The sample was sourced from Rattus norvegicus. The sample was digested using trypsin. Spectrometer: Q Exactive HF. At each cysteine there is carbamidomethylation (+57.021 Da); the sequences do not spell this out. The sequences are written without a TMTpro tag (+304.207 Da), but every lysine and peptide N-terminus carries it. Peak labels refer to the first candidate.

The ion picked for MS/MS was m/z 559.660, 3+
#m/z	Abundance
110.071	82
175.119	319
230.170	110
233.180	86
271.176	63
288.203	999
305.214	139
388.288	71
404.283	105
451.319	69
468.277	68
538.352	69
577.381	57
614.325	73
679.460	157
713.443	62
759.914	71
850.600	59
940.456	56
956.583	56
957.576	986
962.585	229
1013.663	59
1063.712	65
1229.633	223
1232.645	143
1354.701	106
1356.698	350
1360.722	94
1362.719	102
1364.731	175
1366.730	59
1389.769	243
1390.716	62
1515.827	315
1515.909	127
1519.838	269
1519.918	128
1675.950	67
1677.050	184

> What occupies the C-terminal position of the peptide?
R (arginine).

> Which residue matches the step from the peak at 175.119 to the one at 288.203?
Peak-to-peak difference 113.084; matches leucine or isoleucine (L/I), residue mass 113.084.

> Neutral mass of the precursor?
The expression (m/z − 1.00728) × 3 evaluates to 1675.958 Da.

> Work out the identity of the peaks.
175.119 -> y1+ +R | 288.203 -> y2+ +L | 940.456 -> y7+ | 850.600 -> b2+ +KI | 1013.663 -> b3+ +Y | 1389.769 -> b6+ +CTD | 271.176 -> y2-NH3+ | 305.214 -> intact tag

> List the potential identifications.
KIYCTDLR, 99%

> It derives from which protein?
WD repeat-containing protein 48 (Wdr48, A6I3Y0), residues 275 to 282.

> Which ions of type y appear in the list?
y1, y2 and y7.

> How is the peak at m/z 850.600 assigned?
m/z 850.600 is due to b2+, that is, the first 2 residues (KI), charge 1+.